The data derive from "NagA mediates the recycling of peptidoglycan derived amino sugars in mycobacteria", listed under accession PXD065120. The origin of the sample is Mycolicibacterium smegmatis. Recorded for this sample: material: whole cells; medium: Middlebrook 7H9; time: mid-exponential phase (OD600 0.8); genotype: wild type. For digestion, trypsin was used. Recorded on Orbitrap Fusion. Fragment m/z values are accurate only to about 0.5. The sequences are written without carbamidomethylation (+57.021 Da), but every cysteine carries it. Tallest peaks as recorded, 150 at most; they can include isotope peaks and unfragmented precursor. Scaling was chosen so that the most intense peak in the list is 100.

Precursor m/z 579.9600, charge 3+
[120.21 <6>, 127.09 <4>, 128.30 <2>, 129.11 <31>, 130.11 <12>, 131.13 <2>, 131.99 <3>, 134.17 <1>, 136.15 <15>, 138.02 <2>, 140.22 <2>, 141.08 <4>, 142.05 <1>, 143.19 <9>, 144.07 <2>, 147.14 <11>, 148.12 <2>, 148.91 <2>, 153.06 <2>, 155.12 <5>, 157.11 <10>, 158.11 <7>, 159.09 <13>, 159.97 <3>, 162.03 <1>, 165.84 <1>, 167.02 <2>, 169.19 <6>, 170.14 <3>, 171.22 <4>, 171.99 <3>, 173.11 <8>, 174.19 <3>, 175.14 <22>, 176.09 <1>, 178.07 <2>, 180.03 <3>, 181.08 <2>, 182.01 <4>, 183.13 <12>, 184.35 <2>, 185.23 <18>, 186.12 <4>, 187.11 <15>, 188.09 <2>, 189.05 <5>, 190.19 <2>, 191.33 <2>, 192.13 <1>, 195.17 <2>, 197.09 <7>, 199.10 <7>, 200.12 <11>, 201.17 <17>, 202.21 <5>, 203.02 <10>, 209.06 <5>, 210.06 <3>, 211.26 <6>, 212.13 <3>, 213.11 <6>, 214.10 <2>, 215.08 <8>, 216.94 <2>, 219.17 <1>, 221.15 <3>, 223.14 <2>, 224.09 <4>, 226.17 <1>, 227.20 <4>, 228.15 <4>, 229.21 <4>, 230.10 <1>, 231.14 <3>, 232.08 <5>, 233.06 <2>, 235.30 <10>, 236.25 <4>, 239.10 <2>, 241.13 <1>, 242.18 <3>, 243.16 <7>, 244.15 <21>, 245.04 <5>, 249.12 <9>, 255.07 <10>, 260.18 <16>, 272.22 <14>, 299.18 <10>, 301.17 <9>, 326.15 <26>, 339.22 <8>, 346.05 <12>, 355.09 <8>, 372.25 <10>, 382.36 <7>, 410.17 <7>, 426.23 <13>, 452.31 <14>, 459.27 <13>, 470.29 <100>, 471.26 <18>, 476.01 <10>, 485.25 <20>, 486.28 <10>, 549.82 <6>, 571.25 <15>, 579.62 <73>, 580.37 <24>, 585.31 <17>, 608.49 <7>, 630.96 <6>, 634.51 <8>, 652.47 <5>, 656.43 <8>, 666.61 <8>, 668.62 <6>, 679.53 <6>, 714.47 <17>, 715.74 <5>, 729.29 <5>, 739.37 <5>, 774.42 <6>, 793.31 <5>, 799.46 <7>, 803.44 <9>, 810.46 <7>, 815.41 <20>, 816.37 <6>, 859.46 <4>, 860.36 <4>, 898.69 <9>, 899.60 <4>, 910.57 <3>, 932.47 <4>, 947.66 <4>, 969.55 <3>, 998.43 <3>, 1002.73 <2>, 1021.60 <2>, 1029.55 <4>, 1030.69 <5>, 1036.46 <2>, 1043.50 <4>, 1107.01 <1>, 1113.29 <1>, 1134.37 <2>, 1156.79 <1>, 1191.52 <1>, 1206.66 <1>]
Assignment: IANGEPLDITEDPTPR 99%
Modified residues: none; Molecular formula: C74H120N20O28; Precursor error: +0.0 ppm; Backbone bonds with an ion: 12 of 15; Residues the ladder does not order: I1-A2, G4-E5, P6-L7
Fragment matches: 175.14 = y1 | 272.22 = y2 | 187.11 = y3^2 | 470.29 = y4 | 585.31 = y5 | 714.47 = y6 | 815.41 = y7 | 1043.50 = y9 | 185.23 = b2 | 299.18 = b3 | 485.25 = b5 | 810.46 = b8 | 452.31 = y4-18 | 339.22 = b4-17 | 157.11 = a2 or y1-18 | 471.26 = y4 13C | 816.37 = y7 13C